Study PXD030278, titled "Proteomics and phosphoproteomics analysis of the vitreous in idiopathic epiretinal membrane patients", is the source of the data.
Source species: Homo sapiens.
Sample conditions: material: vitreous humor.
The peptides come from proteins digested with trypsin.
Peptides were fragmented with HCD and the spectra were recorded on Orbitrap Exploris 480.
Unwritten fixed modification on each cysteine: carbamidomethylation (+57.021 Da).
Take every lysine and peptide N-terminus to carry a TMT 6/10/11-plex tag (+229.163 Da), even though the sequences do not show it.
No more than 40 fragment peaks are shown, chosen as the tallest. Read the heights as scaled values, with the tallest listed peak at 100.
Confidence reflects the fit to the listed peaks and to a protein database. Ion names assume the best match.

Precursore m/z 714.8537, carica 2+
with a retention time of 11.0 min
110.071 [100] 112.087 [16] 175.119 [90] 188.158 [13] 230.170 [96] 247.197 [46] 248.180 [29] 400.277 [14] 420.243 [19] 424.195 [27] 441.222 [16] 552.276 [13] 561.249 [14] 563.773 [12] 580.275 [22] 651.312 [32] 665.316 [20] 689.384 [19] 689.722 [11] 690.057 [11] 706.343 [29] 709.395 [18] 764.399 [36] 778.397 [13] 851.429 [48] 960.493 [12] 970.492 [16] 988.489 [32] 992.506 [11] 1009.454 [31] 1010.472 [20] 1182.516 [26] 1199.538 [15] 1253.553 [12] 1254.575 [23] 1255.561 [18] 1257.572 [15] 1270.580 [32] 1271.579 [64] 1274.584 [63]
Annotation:
* 175.12 = y1 +R
* 441.22 = y3 +HE
* 665.32 = y5 +SH
* 778.40 = y6 +L
* 1009.45 = y8 +CA
* 420.24 = b1 +W[Trp->Kynurenin]
* 580.28 = b2 +C
* 651.31 = b3 +A
* 764.40 = b4 +L
* 851.43 = b5 +S
* 988.49 = b6 +H
* 1254.58 = b8 +HE
* 424.20 = y3-NH3
* 561.25 = y4-NH3
* 970.49 = b6-H2O
* 552.28 = a2
* 960.49 = a6
* 706.34 = precursor-NH3²⁺
* 110.07 = H immonium
* 112.09 = R-NH3 immonium
* 230.17 = whole tag
Hits:
#1 W[Trp->Kynurenin]CALSHHER, 90%
Formula: C58[13C]4H94N19[15N]O17S | Error: -0.2 ppm | Explained intensity: 61% | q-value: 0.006 | Organism: Homo sapiens | Order not shown by the fragments: H7-E8